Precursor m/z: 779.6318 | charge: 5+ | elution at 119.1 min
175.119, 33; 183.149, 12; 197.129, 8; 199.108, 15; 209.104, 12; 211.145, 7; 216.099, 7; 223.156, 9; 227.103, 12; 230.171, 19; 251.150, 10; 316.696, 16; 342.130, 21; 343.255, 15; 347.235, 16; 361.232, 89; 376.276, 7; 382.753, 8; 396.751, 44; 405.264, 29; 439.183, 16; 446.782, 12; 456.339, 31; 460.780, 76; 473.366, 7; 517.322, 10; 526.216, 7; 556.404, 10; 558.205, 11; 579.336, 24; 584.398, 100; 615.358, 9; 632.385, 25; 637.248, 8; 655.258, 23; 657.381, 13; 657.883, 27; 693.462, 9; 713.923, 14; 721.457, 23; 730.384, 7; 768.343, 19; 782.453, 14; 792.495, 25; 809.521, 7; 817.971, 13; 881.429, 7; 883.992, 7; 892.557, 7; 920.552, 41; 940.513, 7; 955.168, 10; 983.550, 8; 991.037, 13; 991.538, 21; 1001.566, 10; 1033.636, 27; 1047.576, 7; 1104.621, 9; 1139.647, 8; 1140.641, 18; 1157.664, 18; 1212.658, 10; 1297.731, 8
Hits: {"[TMT6plex]-LIQHAQIPPEDSEIITNMAHLGVPIVTDSTLRR": 0.99}
PTMs: a TMT 6/10/11-plex tag on the N-terminus; Elemental formula: C168[13C]4H286N47[15N]O52S; Theoretical neutral mass: 3893.1036 Da; Precursor mass error: +4.9 ppm; Intensity explained: 82%; Backbone bonds with an ion: 17 of 32; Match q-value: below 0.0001; Taxon: Mus musculus; Neutral mass: 3893.123 Da; Residues the ladder does not order: P8-I14, N17-M18, G22-V23, P24-D28, S29-R32
Annotation: 175.119 [y1] | 183.149 [int(IP-CO)] | 197.129 [int(VP)] | 199.108 [int(PE-CO)] | 209.104 [int(HA)] | 211.145 [int(IP)] | 216.099 [int(TN)] | 223.156 [int(HL-CO)] | 227.103 [int(PE)] | 230.171 [cleaved tag] | 251.150 [int(HL)] | 316.696 [y5^2] | 342.130 [int(PED)] | 343.255 [b1] | 361.232 [b4^2] | 396.751 [b5^2] | 439.183 [int(PPED)] | 456.339 [b2] | 460.780 [b6^2] | 517.322 [b7^2] | 526.216 [int(PPEDS)] | 556.404 [a3] | 558.205 [int(PEDSE)] | 579.336 [y10^2] | 584.398 [b3] | 615.358 [y5-NH3] | 632.385 [y5] | 655.258 [int(PPEDSE)] | 657.381 [y12^2] | 693.462 [a4] | 713.923 [y13^2] | 721.457 [b4] | 730.384 [y6-NH3] | 782.453 [y14^2] | 792.495 [b5] | 817.971 [y15^2] | 892.557 [a6] | 920.552 [b6] | 940.513 [y17^2] | 991.037 [y18^2] | 991.538 [y18^2 isotope] | 1033.636 [b7] | 1047.576 [y19^2] | 1139.647 [y10-H2O] | 1140.641 [y10-NH3] | 1157.664 [y10]

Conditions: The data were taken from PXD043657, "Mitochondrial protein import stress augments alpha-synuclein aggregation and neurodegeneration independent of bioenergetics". This sample is of Mus musculus origin. Mouse model of Parkinson disease expressing A53T alpha-synuclein was compared with the same model carrying a mild mitochondrial protein import clogger (Ant1 mutant). Detergent-insoluble fractions of spinal cord were analysed by TMT proteomics to find co-aggregating mitochondrial proteins. Sample details: material: spinal cord, Triton X-100 insoluble fraction; extract: 0.5% Triton X-100 insoluble fraction. Proteolysis: trypsin. Instrument used: Orbitrap Fusion Lumos.